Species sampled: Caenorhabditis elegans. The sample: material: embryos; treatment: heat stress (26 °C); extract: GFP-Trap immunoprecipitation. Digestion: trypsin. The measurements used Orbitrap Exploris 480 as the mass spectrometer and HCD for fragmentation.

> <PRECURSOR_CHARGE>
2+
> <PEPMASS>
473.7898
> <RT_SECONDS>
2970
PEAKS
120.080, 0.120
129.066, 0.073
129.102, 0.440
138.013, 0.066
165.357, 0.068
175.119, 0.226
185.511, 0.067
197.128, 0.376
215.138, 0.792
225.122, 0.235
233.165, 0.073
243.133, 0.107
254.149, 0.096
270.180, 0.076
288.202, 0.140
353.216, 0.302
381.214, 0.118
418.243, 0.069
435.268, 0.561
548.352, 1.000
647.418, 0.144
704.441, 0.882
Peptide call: ELGVIFIR [0.99]
Mods: none | Chemical formula: C45H75N11O11 | Precursor error: +0.3 ppm | Explained intensity: 74% | Taxon: Caenorhabditis elegans
Peak labels:
| m/z | ion |
|---|---|
| 120.080 | imm(F) |
| 175.119 | y1 |
| 215.138 | a2 |
| 225.122 | b2-H2O |
| 243.133 | b2 |
| 270.180 | int(LGV) |
| 288.202 | y2 |
| 381.214 | b4-H2O |
| 418.243 | y3-NH3 |
| 435.268 | y3 |
| 548.352 | y4 |
| 647.418 | y5 |
| 704.441 | y6 |